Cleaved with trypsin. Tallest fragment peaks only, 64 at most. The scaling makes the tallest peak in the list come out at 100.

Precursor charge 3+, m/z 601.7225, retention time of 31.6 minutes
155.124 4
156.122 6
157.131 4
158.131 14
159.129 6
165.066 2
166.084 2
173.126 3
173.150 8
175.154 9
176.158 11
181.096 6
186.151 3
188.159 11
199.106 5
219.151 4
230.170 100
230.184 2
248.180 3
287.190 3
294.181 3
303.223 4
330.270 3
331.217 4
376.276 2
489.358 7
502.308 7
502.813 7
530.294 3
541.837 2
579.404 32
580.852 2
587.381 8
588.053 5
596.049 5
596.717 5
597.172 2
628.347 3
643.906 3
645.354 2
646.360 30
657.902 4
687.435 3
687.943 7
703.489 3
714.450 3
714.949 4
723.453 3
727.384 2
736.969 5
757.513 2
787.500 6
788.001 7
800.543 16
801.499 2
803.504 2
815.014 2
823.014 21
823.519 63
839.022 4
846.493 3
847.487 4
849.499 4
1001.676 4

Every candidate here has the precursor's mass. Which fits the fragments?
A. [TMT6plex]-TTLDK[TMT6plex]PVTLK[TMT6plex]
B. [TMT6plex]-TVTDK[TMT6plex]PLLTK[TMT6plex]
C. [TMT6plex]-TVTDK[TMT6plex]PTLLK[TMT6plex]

C

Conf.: 99%
Labelled peaks: y1 +K[TMT6plex] at 376.276, y2 +L at 489.358, y4 +TL at 703.489, y5 +P at 800.543, y6++ +K[TMT6plex] at 579.404, y8++ +TD at 687.435, y9++ +V at 736.969, b1 +[TMT6plex]-T at 331.217, b4 +VTD at 646.360, b5++ +K[TMT6plex] at 502.308, b8++ +PTL at 657.902, b9++ +L at 714.450, b4-H2O at 628.347, b6-H2O++ at 541.837, a1 at 303.223, prec-NH3+++ at 596.049, cleaved tag at 230.170, b5++ isotope at 502.813, b9++ isotope at 714.949